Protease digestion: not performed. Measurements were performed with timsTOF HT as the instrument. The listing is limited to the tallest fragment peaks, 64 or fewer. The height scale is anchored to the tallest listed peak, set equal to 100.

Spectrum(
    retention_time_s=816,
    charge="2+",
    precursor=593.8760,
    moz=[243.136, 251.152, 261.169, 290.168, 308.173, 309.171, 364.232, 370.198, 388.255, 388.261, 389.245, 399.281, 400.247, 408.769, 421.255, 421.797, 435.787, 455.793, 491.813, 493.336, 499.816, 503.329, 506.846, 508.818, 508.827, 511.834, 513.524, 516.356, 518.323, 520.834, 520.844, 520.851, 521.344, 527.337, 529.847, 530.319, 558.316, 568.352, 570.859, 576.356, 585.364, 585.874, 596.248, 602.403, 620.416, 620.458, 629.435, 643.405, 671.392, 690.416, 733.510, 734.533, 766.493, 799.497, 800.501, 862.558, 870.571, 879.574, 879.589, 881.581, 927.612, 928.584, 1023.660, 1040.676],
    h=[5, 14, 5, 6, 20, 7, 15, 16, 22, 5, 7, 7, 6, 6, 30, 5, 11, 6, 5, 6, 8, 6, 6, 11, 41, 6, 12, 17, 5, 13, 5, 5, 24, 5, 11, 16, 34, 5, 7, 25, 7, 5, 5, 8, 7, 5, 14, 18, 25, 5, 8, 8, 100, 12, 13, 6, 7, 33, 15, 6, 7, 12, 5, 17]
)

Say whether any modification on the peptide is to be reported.
No, nothing to report.

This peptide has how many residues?
10 residues long.

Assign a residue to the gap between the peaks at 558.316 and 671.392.
The gap equals 113.076 and corresponds to leucine or isoleucine (L/I), which has a residue mass of 113.084.

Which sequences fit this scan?
GIHLHLKKLQ
Confidence: very strong, 99%

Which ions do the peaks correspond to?
243.136: y2-NH3
251.152: IH internal
308.173: b3
364.232: IHL internal
388.255: y3
400.247: b7^2
421.255: b4
455.793: b8-NH3^2
508.818: y8^2
511.834: b9-H2O^2
516.356: y4
520.844: b9^2
530.319: a5
558.316: b5
585.364: prec-NH3^2
629.435: y5
643.405: a6
671.392: b6
766.493: y6
799.497: b7
862.558: y7-NH3
879.574: y7
1023.660: b9-NH3
1040.676: b9